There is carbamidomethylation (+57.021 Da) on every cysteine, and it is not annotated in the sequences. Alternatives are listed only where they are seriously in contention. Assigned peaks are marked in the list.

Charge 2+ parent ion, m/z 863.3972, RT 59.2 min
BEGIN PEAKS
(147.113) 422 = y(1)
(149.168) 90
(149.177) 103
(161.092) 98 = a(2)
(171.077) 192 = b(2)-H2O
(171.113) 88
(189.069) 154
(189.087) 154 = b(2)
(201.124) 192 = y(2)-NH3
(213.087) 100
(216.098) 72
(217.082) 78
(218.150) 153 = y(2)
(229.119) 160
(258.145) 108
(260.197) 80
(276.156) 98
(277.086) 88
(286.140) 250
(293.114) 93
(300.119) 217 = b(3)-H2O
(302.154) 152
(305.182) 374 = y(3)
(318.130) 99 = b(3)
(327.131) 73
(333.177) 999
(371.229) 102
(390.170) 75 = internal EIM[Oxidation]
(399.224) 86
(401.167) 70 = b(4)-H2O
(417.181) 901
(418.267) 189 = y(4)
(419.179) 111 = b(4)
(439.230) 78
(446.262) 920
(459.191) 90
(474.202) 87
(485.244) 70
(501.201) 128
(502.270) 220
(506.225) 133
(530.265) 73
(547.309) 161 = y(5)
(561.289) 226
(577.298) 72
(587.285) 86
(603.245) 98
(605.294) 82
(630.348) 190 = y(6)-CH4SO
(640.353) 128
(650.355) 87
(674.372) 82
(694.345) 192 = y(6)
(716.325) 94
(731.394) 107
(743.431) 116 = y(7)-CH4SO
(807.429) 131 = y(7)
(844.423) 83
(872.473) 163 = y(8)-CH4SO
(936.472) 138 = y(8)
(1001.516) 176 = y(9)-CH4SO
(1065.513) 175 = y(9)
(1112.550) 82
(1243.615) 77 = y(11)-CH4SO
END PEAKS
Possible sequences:
1. TSETNQEEIM[Oxidation]ELSAK 0.99
PTMs: oxidation on M10; Molecular formula: C69H116N18O31S; Error: +1.4 ppm; Backbone bonds with an ion: 12 of 14; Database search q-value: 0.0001; Protein's organism: Fusobacterium nucleatum; Neutral mass: 1724.780 Da; Residues the ladder does not order: T1-S2, N5-Q6

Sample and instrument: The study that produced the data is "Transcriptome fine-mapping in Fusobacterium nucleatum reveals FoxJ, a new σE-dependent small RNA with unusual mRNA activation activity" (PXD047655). The sample was prepared from Fusobacterium nucleatum subsp. nucleatum ATCC 23726. Proteins were digested with trypsin. MS2 spectra: HCD, acquired on Orbitrap Fusion.